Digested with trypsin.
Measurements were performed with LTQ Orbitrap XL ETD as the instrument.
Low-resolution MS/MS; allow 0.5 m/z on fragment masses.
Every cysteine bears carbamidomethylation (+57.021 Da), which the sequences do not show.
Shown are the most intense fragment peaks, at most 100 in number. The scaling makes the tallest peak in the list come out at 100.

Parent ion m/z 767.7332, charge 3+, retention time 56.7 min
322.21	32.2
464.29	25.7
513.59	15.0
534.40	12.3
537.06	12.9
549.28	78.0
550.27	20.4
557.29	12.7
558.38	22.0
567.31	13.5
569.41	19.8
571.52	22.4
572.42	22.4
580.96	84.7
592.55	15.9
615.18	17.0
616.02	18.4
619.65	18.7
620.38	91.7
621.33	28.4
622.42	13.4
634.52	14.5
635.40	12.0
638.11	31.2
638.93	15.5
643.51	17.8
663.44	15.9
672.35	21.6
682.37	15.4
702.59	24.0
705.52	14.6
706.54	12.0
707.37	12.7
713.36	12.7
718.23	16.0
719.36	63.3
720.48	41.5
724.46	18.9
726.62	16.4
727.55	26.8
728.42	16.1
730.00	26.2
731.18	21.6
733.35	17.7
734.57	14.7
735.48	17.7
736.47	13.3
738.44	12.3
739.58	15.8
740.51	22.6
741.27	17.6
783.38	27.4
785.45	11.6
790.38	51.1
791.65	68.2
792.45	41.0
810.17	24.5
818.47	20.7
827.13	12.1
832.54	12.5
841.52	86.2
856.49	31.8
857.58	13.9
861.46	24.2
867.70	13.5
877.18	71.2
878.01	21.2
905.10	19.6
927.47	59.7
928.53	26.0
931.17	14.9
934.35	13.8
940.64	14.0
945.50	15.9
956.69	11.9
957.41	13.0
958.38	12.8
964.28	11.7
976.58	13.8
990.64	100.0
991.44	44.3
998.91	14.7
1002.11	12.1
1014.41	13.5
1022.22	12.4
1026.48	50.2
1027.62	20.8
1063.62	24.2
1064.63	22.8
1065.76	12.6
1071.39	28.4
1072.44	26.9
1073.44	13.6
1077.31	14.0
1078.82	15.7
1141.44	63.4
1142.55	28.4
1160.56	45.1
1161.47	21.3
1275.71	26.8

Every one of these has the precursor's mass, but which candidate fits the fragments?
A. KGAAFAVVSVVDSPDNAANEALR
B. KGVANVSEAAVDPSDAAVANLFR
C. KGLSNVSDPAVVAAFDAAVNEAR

B, namely KGVANVSEAAVDPSDAAVANLFR.

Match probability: 0.99
Assigned peaks:
- y2, 322.21
- b10^2, 464.29
- y4, 549.28
- y4+i, 550.27
- b12^2, 571.52
- y11^2, 580.96
- y5, 620.38
- y5+i, 621.33
- y12^2, 638.11
- b14^2, 663.44
- y6, 719.36
- b8, 785.45
- y7, 790.38
- b17^2, 791.65
- b18^2, 841.52
- b9, 856.49
- b9+i, 857.58
- y8, 861.46
- b19^2, 877.18
- b10, 927.47
- b10+i, 928.53
- y9, 976.58
- b21^2, 990.64
- b11, 1026.48
- b11+i, 1027.62
- y10, 1063.62
- b12, 1141.44
- b12+i, 1142.55
- y11, 1160.56
- y11+i, 1161.47